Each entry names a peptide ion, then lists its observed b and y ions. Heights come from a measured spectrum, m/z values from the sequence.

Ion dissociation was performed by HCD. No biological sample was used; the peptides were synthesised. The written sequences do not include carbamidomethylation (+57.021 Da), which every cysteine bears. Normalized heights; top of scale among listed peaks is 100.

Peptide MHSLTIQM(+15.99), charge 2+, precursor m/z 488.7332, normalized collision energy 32
	811.413=4% [b7]
	683.354=6% [b6]
	570.270=16% [b5]
	469.223=4% [b4]
	356.139=10% [b3]
	294.112=7% [y2]
	269.107=24% [b2]
	166.053=100% [y1]

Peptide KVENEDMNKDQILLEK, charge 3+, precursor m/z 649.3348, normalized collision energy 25
	1231.672=2% [y10]
	1100.631=6% [y9]
	1088.504=2% [b9]
	986.588=10% [y8]
	960.409=14% [b8]
	909.451=94% [y15(2+)]
	900.446=23% [b15(2+)]
	859.917=100% [y14(2+)]
	858.493=48% [y7]
	846.366=14% [b7]
	835.925=20% [b14(2+)]
	795.396=23% [y13(2+)]
	779.383=22% [b13(2+)]
	743.466=19% [y6]
	738.374=4% [y12(2+)]
	722.840=18% [b12(2+)]
	715.326=42% [b6]
	673.853=17% [y11(2+)]
	666.298=13% [b11(2+)]
	616.339=58% [y10(2+)]
	615.408=10% [y5]
	602.269=21% [b10(2+)]
	600.299=8% [b5]
	550.819=11% [y9(2+)]
	544.756=3% [b9(2+)]
	502.324=19% [y4]
	493.798=12% [y8(2+)]
	429.750=1% [y7(2+)]
	389.239=21% [y3]
	358.167=2% [b6(2+)]
	357.213=10% [b3]
	276.155=26% [y2]
	228.171=10% [b2]
	147.113=31% [y1]

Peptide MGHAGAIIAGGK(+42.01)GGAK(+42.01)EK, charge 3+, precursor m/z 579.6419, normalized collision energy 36
	986.527=19% [y10]
	936.472=1% [b11]
	915.489=35% [y9]
	879.451=1% [b10]
	858.468=14% [y8]
	822.429=10% [b9]
	801.446=11% [y7]
	751.392=25% [b8]
	638.308=81% [b7]
	631.341=100% [y6]
	574.320=19% [y5]
	525.224=51% [b6]
	517.298=8% [y4]
	458.248=1% [y9(2+)]
	454.187=7% [b5]
	446.261=19% [y3]
	429.738=1% [y8(2+)]
	401.227=7% [y7(2+)]
	397.165=7% [b4]
	326.128=11% [b3]
	319.658=1% [b7(2+)]
	276.155=9% [y2]
	147.113=8% [y1]

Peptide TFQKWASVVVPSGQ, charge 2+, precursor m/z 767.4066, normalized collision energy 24
	1387.737=2% [b13]
	1330.715=2% [b12]
	1146.631=41% [b10]
	1047.562=12% [b9]
	1029.536=3% [y10]
	948.494=5% [b8]
	849.425=2% [b7]
	772.420=1% [y8]
	762.393=4% [b6]
	694.372=4% [b13(2+)]
	691.356=1% [b5]
	586.320=2% [y6]
	524.285=1% [b9(2+)]
	487.251=13% [y5]
	388.183=100% [y4]
	377.182=1% [b3]
	291.130=2% [y3]
	204.098=4% [y2]
	147.076=10% [y1]

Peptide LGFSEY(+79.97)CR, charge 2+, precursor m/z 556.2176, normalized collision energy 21
	998.344=36% [y7]
	941.322=16% [y6]
	794.254=89% [y5]
	707.222=29% [y4]
	578.179=25% [y3]
	534.256=5% [b5]
	499.676=20% [y7(2+)]
	471.165=100% [y6(2+)]
	405.213=7% [b4]
	397.631=9% [y5(2+)]
	335.150=6% [y2]
	318.181=21% [b3]
	175.119=4% [y1]
	171.113=12% [b2]